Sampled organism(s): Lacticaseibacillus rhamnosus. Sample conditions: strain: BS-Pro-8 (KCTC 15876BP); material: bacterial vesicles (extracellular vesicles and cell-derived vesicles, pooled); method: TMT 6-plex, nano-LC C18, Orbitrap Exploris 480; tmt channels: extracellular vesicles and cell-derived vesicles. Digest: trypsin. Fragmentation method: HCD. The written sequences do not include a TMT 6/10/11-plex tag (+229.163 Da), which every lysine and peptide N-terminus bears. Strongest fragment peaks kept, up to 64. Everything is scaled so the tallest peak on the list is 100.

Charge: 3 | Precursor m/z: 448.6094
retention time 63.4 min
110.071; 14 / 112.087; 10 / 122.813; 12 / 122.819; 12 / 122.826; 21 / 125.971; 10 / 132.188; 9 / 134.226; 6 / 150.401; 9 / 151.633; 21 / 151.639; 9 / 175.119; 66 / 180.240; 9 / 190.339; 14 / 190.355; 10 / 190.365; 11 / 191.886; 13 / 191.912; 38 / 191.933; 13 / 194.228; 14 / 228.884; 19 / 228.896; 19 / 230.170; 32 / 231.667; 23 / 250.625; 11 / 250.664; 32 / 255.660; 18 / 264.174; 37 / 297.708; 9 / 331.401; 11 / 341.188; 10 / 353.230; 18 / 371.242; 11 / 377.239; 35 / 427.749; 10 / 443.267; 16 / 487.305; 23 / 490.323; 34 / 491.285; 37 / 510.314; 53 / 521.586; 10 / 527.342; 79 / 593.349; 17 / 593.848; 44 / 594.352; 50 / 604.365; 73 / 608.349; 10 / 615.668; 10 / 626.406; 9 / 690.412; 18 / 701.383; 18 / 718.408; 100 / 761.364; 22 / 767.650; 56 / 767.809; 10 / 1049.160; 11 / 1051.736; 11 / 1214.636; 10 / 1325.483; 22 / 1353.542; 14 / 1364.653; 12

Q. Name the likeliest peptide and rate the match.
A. FINNVPVRR (99%)

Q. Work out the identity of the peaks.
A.
ion	m/z
y1	175.119
y4	527.342
y4 2+	264.174
y5	626.406
y7 2+	427.749
b1	377.239
b2	490.323
b3	604.365
b4	718.408
y4-NH3	510.314
y4-NH3 2+	255.660
b4-NH3	701.383
a4	690.412
internal-PVR	353.230
imm R-NH3	112.087
intact tag	230.170

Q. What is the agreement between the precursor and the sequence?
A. Theoretical m/z = 448.6085, thus error = +2.0 ppm.

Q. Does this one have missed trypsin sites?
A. Missed cleavages: 1; C-terminal to R8.

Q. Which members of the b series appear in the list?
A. b1, b2, b3 and b4.